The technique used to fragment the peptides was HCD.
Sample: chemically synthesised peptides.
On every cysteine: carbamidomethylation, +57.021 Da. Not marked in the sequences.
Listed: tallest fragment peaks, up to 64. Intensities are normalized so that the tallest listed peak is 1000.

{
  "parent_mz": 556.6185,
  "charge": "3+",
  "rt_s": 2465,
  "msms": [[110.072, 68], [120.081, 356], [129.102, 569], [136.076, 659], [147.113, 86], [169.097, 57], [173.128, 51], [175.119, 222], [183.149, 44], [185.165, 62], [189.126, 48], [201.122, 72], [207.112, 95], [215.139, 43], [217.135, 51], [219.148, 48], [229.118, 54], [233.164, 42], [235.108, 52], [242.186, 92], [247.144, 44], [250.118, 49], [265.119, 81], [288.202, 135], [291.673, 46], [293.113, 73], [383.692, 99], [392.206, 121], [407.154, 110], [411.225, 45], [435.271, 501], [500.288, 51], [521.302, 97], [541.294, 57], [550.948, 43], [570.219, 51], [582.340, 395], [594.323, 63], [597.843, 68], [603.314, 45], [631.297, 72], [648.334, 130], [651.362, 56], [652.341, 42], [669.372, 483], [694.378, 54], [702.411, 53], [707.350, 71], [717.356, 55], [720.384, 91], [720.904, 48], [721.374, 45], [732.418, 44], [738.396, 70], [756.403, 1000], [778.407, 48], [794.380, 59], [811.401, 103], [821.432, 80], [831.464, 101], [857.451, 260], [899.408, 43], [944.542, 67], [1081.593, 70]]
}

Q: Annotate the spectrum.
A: 120.081 immonium F; 136.076 immonium Y; 175.119 y1; 207.112 internal-SF-CO; 235.108 internal-SF; 242.186 b2; 265.119 internal-YT; 288.202 y2; 291.673 y4^2; 293.113 internal-YE; 407.154 internal-YEN; 435.271 y3; 550.948 precursor-NH3^3; 570.219 internal-YENY; 582.340 y4; 648.334 b5; 651.362 y5-H2O; 652.341 y5-NH3; 669.372 y5; 738.396 y6-H2O; 756.403 y6; 811.401 b6; 857.451 y7

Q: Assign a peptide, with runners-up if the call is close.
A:
1) LKYENYTSSFFIR	confident

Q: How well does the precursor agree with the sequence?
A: The m/z should be 556.6191 in theory, so the error is -1.1 ppm.

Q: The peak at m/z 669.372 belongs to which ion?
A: m/z: 669.372 | Ion: y5 | Description: the last 5 residues (SFFIR), charge 1+